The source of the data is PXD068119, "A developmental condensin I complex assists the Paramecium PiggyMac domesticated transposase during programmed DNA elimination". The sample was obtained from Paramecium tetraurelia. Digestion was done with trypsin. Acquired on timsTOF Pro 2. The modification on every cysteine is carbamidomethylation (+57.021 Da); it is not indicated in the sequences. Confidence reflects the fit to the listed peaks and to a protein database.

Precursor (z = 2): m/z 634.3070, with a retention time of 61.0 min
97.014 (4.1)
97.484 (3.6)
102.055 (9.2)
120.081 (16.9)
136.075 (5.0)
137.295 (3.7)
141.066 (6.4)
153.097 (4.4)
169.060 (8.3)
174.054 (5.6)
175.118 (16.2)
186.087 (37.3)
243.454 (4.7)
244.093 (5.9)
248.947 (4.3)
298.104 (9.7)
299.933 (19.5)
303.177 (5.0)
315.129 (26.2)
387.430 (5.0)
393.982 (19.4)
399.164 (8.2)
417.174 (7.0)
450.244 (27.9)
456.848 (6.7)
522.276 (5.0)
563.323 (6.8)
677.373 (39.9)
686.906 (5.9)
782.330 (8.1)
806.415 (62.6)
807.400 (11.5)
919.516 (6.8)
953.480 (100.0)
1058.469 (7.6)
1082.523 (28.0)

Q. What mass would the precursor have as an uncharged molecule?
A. 1266.599 Da, calculated as (m/z − 1.00728) × 2.

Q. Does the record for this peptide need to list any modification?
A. No.

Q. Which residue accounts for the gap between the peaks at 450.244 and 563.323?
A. Delta = 113.079; match: leucine or isoleucine (L/I) (residue mass 113.084).

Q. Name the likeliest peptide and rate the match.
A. ANEFENLFQR, very high

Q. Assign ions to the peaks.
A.
175.12 y1
303.18 y2
450.24 y3
563.32 y4
677.37 y5
806.42 y6
953.48 y7
1082.52 y8
186.09 b2
315.13 b3
169.06 b2-NH3
298.10 b3-NH3
244.09 NE internal
102.06 immonium E
120.08 immonium F

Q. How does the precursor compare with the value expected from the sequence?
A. Referenced to the computed m/z of 634.3069, the error is +0.1 ppm.

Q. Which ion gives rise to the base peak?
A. The signal at m/z 953.480 corresponds to y7, namely the last 7 residues (FENLFQR), charge 1+.

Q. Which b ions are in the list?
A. b2 and b3.